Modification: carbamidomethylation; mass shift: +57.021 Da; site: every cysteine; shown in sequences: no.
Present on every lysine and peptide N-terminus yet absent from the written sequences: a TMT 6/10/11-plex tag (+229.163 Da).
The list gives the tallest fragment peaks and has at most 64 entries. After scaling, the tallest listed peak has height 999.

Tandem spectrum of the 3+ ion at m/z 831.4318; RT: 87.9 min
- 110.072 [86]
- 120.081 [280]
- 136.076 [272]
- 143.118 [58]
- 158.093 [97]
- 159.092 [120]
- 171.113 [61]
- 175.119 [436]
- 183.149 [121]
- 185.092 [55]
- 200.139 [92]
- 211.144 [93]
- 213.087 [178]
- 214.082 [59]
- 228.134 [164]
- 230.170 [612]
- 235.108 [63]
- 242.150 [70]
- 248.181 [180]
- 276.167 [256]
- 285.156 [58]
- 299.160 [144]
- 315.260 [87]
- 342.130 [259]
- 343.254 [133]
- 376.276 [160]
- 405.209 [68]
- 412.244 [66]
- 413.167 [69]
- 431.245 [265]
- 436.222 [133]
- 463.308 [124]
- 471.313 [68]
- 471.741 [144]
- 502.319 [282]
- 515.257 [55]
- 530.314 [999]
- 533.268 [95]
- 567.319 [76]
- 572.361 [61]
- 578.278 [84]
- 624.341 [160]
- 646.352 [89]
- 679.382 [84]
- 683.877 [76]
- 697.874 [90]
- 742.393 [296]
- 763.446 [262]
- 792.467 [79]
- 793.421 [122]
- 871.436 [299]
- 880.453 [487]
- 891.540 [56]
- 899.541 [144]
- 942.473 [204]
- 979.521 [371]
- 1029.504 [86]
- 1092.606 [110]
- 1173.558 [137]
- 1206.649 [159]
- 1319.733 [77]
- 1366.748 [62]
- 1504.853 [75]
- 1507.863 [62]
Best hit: SNVPDEASSGLNLVSFLQETR
Confidence: secure, 99%
Mods: only the fixed ones; Calculated monoisotopic mass: 2491.2757 Da; Precursor mass error: -0.9 ppm; Share of listed intensity explained: 68%; Backbone bonds with an ion: 17 of 20; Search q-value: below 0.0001; Protein's organism: Synechococcus elongatus; Precursor neutral mass: 2491.274 Da; Order not fixed by the main ion series: S1-N2, P4-D5, S9-G10
Ion assignments: [(175.119, "y1"), (276.167, "y2"), (405.209, "y3"), (533.268, "y4"), (646.352, "y5"), (793.421, "y6"), (880.453, "y7"), (979.521, "y8"), (1092.606, "y9"), (1206.649, "y10"), (1319.733, "y11"), (431.245, "b2"), (530.314, "b3"), (742.393, "b5"), (871.436, "b6"), (942.473, "b7"), (1029.504, "b8"), (1173.558, "b10"), (158.093, "y1-NH3"), (515.257, "y4-H2O"), (502.319, "a3"), (143.118, "internal-GL-CO"), (171.113, "internal-GL"), (185.092, "internal-PD-CO"), (200.139, "internal-LN-CO"), (213.087, "internal-PD"), (228.134, "internal-LN"), (235.108, "internal-SF"), (242.150, "internal-LQ"), (285.156, "internal-GLN"), (342.130, "internal-PDE"), (413.167, "internal-PDEA"), (120.081, "immonium F"), (230.170, "intact tag")]

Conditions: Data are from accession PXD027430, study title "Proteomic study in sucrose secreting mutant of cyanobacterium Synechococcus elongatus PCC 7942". Sample species: Synechococcus elongatus PCC 7942 = FACHB-805. Sample details: strain: PCC 7942. Cleaved with trypsin. Data acquired on Q Exactive HF.